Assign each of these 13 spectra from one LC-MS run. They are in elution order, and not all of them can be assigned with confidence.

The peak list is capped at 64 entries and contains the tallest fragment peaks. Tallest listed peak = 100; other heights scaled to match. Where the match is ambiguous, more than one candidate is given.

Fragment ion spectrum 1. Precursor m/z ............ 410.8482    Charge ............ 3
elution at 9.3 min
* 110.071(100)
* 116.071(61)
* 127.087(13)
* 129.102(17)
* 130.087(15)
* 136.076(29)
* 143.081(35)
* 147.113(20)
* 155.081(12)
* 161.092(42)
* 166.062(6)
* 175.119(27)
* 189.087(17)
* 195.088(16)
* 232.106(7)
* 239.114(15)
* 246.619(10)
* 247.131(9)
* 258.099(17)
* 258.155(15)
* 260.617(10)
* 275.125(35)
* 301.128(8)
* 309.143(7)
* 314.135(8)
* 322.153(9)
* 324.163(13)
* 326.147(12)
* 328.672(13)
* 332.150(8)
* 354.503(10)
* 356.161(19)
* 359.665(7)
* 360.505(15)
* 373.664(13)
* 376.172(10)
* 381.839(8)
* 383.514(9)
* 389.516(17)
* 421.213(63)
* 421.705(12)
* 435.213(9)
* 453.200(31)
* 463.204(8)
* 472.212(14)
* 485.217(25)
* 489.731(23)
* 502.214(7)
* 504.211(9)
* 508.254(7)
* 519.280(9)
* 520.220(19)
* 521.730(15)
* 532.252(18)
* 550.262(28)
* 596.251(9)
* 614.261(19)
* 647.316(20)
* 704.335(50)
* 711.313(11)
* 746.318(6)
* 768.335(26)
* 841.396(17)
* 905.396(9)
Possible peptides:
1. STHHGPEYM[+15.9949]R (prob. 0.99)
Explained intensity: 67%
Interpreted peaks: imm H 110.071, y6-CH4SO 704.335, a2 161.092, internal HH 275.125, y7²⁺ 453.200, imm Y 136.076, y4-CH4SO 550.262, y1 175.119, y6 768.335, y3 485.217, y8-CH4SO²⁺ 489.731, y5-CH4SO 647.316, y5²⁺ 356.161, y4 614.261, b5 520.220, y7-CH4SO 841.396, precursor-CH4SO³⁺ 389.516, b2 189.087, internal HG 195.088, y2-CH4SO 258.155, internal TH 239.114, y8²⁺ 521.730, internal GP-CO 127.087, b7²⁺ 373.664, y5-CH4SO²⁺ 324.163, b3 326.147, internal GP 155.081, y5 711.313, internal THH 376.172, b5²⁺ 260.617, y2 322.153, y4-H2O 596.251, y7 905.396, internal HH-CO 247.131, a4 435.213, b4 463.204, y9³⁺ 381.839, b4²⁺ 232.106, b5-H2O 502.214, b6²⁺ 309.143, b7 746.318

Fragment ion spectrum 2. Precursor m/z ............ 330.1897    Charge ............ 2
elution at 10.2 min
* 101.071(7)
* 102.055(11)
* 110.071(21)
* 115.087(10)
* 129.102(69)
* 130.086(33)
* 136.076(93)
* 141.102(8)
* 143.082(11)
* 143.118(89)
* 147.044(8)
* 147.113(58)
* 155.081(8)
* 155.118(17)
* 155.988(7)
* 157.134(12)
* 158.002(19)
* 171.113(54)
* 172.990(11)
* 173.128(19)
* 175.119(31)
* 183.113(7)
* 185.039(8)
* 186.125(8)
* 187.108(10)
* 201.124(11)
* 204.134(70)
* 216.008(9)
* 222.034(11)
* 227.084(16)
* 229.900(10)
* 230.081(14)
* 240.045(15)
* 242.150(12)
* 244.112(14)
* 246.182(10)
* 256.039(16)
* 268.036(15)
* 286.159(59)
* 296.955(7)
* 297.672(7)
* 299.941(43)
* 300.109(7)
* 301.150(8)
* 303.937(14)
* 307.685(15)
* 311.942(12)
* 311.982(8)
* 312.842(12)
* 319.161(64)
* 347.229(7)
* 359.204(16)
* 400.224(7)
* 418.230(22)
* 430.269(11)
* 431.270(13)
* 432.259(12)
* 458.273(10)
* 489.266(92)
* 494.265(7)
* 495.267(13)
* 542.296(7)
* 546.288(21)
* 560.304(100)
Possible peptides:
1. VAAVN[+0.9840]GK (prob. 0.99)
Explained intensity: 49%
Interpreted peaks: y6 560.304, y5 489.266, a2 143.118, y2 204.134, y1-H2O 129.102, y3 319.161, y1 147.113, b2 171.113, y1-NH3 130.086, y4 418.230, b3 242.150, internal AA 143.082, internal AA-CO 115.087, y2-NH3 187.108, y2-H2O 186.125, y3-H2O 301.150

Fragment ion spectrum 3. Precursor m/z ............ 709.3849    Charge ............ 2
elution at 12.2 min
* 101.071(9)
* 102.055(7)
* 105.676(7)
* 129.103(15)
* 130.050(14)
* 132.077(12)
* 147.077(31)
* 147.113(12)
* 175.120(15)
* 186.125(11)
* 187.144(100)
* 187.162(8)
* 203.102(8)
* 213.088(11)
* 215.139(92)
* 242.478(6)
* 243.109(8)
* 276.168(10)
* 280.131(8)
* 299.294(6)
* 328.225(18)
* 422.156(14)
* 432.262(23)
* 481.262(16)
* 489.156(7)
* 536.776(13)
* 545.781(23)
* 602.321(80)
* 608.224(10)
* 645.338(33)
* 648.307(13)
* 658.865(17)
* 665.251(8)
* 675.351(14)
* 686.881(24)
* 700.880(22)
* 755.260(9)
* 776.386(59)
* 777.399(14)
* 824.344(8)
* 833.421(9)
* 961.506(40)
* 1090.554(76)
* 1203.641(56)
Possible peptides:
1. TLIEK[+57.0215]TNEERK (prob. 0.75)
Interpreted peaks: a2 187.144, b2 215.139, y9²⁺ 602.321, y8 1090.554, y6 776.386, y9 1203.641, y7 961.506, y8²⁺ 545.781, y3 432.262, precursor-NH3²⁺ 700.880, b3 328.225, y10²⁺ 658.865, y7²⁺ 481.262, y1-H2O 129.103, y5 675.351, y8-H2O²⁺ 536.776, y1 147.113, imm E 102.055

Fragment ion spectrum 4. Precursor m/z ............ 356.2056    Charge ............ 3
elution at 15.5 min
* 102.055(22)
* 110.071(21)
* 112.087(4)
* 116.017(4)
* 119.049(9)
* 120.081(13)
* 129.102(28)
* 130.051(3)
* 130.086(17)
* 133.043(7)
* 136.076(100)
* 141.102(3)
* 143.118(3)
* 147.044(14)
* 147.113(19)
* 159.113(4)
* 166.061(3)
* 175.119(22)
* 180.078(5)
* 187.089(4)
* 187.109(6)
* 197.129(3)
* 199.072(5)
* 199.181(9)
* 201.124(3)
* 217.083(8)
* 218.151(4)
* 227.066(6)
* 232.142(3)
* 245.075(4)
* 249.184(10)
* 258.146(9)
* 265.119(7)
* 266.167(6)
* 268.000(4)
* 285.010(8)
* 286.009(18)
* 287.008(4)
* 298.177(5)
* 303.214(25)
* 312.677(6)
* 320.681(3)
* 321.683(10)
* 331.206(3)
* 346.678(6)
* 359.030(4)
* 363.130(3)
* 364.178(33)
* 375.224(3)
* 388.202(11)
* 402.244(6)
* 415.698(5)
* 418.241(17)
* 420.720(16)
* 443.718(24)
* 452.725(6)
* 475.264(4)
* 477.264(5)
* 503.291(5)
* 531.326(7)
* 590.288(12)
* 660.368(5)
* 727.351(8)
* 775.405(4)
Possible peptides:
1. LLLHDK[+57.0215]DR (prob. 0.50)
2. LLLHD[+57.0215]KDR (prob. 0.15)
Interpreted peaks, taking the likeliest candidate: y5²⁺ 364.178, y1 175.119, imm H 110.071, y6²⁺ 420.720, y4 590.288, a2 199.181, y5 727.351, y7²⁺ 477.264, y3 475.264, imm R-NH3 112.087

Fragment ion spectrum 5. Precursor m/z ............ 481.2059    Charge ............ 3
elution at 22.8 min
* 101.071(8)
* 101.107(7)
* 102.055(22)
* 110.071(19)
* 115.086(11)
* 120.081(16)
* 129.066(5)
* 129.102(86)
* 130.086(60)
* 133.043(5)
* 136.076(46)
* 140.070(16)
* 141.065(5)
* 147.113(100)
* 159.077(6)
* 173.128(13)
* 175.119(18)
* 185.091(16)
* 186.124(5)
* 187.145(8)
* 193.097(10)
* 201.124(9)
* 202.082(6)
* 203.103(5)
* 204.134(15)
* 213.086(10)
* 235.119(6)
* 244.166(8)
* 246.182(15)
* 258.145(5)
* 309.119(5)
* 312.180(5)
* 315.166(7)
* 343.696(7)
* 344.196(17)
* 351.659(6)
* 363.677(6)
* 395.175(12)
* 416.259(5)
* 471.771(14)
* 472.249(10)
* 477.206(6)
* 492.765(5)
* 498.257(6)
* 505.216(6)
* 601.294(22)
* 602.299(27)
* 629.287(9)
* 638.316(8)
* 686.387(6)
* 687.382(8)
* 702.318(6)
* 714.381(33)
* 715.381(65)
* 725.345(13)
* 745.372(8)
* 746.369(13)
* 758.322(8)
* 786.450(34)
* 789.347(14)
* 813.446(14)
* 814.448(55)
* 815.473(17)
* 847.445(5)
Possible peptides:
1. ETNSGYSGM[+15.9949]WHR with an M+1 precursor (prob. 0.80)
Interpreted peaks: imm Y 136.076, a1 102.055, imm H 110.071, y1 175.119, y6 789.347, y6-CH4SO 725.345, y6²⁺ 395.175, b2-H2O 213.086, y5-CH4SO 638.316, y5 702.318, y8²⁺ 505.216, y3 498.257, y5²⁺ 351.659, y2 312.180, a2 203.103

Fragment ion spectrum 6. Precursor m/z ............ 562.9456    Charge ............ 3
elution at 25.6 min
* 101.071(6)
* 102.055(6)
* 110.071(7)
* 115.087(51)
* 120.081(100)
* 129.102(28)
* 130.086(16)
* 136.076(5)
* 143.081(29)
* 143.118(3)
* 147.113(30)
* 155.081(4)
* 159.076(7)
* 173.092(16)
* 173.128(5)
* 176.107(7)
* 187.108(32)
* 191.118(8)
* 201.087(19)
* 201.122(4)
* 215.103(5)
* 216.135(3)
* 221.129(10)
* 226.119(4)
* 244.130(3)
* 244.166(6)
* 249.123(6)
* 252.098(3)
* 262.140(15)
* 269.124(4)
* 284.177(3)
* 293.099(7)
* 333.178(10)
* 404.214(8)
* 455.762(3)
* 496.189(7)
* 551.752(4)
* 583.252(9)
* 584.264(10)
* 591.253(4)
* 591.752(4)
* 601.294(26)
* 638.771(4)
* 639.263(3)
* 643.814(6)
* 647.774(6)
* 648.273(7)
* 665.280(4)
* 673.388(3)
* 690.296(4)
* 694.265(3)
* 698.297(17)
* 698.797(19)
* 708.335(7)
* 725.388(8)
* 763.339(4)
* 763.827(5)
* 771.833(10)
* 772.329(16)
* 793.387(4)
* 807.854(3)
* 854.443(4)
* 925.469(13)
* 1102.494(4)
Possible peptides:
1. TGLEAISN[+0.9840]HKETEEK (prob. 0.70)
Interpreted peaks: y1 147.113, y1-H2O 129.102, y1-NH3 130.086, imm H 110.071, y12²⁺ 708.335, b2 159.076, y11²⁺ 643.814, a3 244.166, imm E 102.055, y9²⁺ 551.752, y14²⁺ 793.387, y9 1102.494

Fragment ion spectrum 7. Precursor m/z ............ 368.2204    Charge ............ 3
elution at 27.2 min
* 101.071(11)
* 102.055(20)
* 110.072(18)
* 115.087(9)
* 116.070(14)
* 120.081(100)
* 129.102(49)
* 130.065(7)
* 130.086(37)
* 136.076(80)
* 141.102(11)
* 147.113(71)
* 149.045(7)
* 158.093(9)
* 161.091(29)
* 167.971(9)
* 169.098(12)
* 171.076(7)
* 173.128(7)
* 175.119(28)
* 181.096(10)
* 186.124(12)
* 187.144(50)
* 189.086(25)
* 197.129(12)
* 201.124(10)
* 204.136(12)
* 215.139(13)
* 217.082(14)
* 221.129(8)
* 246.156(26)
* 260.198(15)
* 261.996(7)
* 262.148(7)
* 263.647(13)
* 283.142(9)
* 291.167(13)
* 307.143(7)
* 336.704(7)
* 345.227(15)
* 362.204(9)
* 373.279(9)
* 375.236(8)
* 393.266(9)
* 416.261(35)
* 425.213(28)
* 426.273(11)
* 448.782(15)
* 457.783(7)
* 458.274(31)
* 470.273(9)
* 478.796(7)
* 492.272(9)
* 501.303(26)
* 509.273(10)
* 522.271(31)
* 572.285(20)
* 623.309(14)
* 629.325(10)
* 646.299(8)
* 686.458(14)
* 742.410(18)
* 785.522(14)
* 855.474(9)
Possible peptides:
1. TSEVK[+57.0215]QLIK (prob. 0.75)
Interpreted peaks: y1 147.113, y3²⁺ 187.144, y1-H2O 129.102, y1-NH3 130.086, a2 161.091, y8²⁺ 501.303, b2 189.086, imm E 102.055, y7-H2O²⁺ 448.782, y2 260.198, y6 785.522, y5 686.458, imm Q 101.071, y3 373.279, y6²⁺ 393.266, b2-H2O 171.076, y7²⁺ 457.783

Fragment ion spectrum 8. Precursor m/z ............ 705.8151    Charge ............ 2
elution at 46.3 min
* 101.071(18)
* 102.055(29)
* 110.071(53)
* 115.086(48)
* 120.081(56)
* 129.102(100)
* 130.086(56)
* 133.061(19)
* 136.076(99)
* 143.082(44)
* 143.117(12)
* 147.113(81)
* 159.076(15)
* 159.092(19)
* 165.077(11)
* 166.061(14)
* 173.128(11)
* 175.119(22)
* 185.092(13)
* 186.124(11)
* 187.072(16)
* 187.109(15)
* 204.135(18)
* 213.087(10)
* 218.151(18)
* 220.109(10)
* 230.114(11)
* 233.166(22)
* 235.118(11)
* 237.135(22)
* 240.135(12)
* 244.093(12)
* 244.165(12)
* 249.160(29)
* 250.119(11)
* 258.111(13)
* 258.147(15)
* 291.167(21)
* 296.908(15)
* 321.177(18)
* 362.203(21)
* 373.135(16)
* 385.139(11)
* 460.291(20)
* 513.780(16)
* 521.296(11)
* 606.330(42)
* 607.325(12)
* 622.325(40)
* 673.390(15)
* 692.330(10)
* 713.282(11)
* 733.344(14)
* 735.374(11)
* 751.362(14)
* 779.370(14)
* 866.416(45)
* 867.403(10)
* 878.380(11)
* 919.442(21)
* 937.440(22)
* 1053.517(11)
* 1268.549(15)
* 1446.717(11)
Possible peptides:
1. AADDTWEP[+15.9949]FASGK (prob. 0.65)
2. AADDTW[+15.9949]EPFASGK (prob. 0.05)
Interpreted peaks, taking the likeliest candidate: y1-H2O 129.102, y1 147.113, imm F 120.081, y1-NH3 130.086, a2 115.086, b2 143.082, y6 622.325, imm E 102.055, y8 937.440, y8-H2O 919.442, y4 362.203, y3 291.167, imm W 159.092, y2 204.135, b4 373.135, y2-NH3 187.109, y11 1268.549, y7-H2O 733.344, y7 751.362, b3 258.111, a3 230.114, y2-H2O 186.124

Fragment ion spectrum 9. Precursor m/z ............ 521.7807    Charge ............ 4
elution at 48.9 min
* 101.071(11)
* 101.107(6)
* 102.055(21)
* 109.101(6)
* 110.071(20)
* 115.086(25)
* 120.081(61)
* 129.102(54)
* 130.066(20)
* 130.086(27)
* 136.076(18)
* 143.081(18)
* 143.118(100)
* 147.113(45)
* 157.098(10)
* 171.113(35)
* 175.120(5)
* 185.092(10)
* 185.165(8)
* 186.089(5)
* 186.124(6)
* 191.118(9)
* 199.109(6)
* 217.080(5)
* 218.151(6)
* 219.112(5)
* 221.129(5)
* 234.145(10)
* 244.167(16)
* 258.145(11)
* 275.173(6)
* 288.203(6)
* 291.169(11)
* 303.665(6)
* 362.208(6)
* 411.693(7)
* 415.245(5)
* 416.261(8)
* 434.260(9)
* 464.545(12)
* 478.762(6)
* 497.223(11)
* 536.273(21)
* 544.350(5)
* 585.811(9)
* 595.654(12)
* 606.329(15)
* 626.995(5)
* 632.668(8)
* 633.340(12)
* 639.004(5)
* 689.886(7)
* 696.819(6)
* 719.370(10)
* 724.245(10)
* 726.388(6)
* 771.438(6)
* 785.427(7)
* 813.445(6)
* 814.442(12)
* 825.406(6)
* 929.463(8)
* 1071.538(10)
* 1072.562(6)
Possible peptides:
1. GLESQTK[+58.0055]LVNGQSHISLSK (prob. 0.35)
Interpreted peaks: a2 143.118, y1-H2O 129.102, y1 147.113, b2 171.113, y1-NH3 130.086, imm E 102.055, imm H 110.071, y12-NH3²⁺ 633.340, y16³⁺ 595.654, imm Q 101.071, y2 234.145, y4 434.260, y14²⁺ 785.427, y7 771.438, y9²⁺ 478.762, y13-NH3²⁺ 726.388, imm K 101.107

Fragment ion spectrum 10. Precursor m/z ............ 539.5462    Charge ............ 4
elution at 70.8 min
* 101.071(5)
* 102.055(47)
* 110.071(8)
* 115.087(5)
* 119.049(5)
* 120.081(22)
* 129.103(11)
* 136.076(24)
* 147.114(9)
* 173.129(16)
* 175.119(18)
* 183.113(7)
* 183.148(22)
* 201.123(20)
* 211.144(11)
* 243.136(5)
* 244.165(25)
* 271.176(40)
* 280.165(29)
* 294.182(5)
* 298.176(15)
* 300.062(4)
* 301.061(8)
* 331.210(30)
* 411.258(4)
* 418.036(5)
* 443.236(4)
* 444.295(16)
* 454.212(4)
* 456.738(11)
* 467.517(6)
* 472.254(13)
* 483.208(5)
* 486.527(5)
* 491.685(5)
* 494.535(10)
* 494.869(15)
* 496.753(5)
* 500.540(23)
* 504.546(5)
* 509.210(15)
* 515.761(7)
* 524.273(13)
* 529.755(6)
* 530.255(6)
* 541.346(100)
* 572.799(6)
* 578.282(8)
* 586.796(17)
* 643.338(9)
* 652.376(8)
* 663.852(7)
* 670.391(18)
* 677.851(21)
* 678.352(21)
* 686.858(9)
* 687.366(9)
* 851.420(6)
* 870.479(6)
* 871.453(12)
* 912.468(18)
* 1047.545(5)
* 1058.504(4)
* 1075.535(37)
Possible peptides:
1. VTFHNK[+57.0215]GAYPLSIEPIGVR (prob. 0.45)
2. VTFH[+57.0215]NKGAYPLSIEPIGVR (prob. 0.25)
Interpreted peaks, taking the likeliest candidate: y5 541.346, imm E 102.055, y5²⁺ 271.176, b9 1075.535, y3 331.210, internal PLS-H2O 280.165, imm Y 136.076, internal PL-CO 183.148, imm F 120.081, b12-H2O²⁺ isotope 678.352, b12-H2O²⁺ 677.851, b2 201.123, y6 670.391, y1 175.119, b8 912.468, b10²⁺ 586.796, a2 173.129, y4 444.295, internal PLS 298.176, b8²⁺ 456.738, internal PL 211.144, b11²⁺ 643.338, b12²⁺ isotope 687.366, b12²⁺ 686.858, y6-H2O 652.376, imm H 110.071, b10-NH3²⁺ 578.282, b2-H2O 183.113, b9-NH3²⁺ isotope 530.255, b9-NH3²⁺ 529.755, internal IE 243.136, a9 1047.545, b9-NH3 1058.504, internal PLSI 411.258

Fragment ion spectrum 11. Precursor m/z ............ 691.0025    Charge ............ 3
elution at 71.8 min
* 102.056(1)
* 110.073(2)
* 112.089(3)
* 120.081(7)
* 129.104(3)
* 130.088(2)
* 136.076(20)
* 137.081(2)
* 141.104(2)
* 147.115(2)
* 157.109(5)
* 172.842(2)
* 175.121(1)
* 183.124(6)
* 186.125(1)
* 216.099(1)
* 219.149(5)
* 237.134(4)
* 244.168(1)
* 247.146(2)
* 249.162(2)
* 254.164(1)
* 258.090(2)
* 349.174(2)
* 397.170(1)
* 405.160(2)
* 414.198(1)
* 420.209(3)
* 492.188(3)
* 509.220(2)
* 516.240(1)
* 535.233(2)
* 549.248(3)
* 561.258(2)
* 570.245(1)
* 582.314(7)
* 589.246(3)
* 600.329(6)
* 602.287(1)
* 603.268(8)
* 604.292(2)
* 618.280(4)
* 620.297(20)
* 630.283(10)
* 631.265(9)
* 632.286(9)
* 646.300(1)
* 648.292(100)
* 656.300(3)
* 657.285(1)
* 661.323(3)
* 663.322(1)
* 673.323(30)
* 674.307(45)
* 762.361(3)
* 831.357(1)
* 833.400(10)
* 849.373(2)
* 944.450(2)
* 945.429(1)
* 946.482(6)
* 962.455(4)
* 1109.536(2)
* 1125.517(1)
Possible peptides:
1. FVSQTN[+0.9840]GNLYIANVEASDK (prob. 0.75)
2. FVSQTNGN[+0.9840]LYIANVEASDK (prob. 0.15)
3. FVSQ[+0.9840]TNGNLYIANVEASDK (prob. 0.10)
Interpreted peaks, taking the likeliest candidate: imm Y 136.076, y8 833.400, imm F 120.081, y9 946.482, a2 219.149, b9 962.455, y7 762.361, y4 420.209, y5 549.248, b8 849.373, y1 147.115, y10 1109.536, y3 349.174, imm Y isotope 137.081, b2 247.146, b9-H2O 944.450, y1-NH3 130.088, imm E 102.056, b9-NH3 945.429, b8-H2O 831.357, b10 1125.517

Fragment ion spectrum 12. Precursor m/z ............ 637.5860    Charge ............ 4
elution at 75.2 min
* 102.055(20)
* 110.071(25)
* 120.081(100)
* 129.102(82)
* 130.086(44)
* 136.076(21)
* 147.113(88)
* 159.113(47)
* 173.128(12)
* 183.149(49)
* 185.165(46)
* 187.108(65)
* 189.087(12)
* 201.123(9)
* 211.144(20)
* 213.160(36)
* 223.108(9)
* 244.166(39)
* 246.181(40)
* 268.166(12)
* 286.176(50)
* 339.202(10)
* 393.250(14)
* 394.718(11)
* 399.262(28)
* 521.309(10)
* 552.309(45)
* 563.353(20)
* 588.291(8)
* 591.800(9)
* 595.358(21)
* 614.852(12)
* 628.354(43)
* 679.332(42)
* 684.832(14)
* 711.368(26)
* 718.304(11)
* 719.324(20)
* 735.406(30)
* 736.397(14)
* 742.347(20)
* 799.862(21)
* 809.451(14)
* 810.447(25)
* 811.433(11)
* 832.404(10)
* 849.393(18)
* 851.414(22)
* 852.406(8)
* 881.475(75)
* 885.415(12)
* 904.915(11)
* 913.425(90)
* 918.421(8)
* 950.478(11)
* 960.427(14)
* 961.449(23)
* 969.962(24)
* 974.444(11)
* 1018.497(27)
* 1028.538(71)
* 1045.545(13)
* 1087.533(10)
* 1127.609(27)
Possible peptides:
1. SVVLIPLGAVDDGEHSQNEK[+57.0215]INR (prob. 0.65)
2. SVVLIPLGAVDDGEHSQNE[+57.0215]KINR (prob. 0.05)
Interpreted peaks, taking the likeliest candidate: y16²⁺ 913.425, b2 187.108, b3 286.176, a2 159.113, y18³⁺ 679.332, b4 399.262, y18²⁺ 1018.497, imm H 110.071, y17²⁺ 969.962, y17-NH3²⁺ 961.449, y13²⁺ 799.862, imm E 102.055, y12²⁺ 742.347, y14²⁺ 849.393, y11²⁺ 684.832, y8 1045.545, b3-H2O 268.166, y16-NH3²⁺ 904.915, internal PLGA 339.202, y9²⁺ 591.800

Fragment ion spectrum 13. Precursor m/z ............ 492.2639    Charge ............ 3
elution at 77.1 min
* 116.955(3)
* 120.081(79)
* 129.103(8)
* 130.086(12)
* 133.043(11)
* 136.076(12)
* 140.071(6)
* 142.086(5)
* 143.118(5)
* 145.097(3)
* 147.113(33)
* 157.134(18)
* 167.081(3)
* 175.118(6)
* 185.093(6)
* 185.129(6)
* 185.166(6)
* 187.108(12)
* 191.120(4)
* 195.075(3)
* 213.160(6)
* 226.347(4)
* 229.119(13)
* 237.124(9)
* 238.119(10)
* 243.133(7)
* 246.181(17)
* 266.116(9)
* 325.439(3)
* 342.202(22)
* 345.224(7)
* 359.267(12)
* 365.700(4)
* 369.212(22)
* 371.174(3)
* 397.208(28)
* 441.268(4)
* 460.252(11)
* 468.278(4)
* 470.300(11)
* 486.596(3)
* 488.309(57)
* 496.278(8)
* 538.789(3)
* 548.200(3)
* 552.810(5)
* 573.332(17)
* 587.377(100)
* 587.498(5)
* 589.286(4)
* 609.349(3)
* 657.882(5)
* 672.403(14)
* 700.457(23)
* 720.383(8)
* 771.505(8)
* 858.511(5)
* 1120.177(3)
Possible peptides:
1. C[+57.0215]PLM[+15.9949]VK[+58.0055]VLDAVR (prob. 0.40)
Interpreted peaks: y5 573.332, y6 672.403, y4 460.252, a1 133.043, y3 345.224, y1 175.118, y11²⁺ 657.882, y9²⁺ 552.810, y7 858.511, b3 371.174, y10²⁺ 609.349

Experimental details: The sample material stems from Homo sapiens. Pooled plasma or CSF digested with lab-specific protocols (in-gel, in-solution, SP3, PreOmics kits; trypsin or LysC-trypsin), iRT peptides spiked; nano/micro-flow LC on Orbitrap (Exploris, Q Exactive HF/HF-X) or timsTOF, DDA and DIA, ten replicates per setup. The proteins were cleaved with trypsin. The fragmentation method was HCD.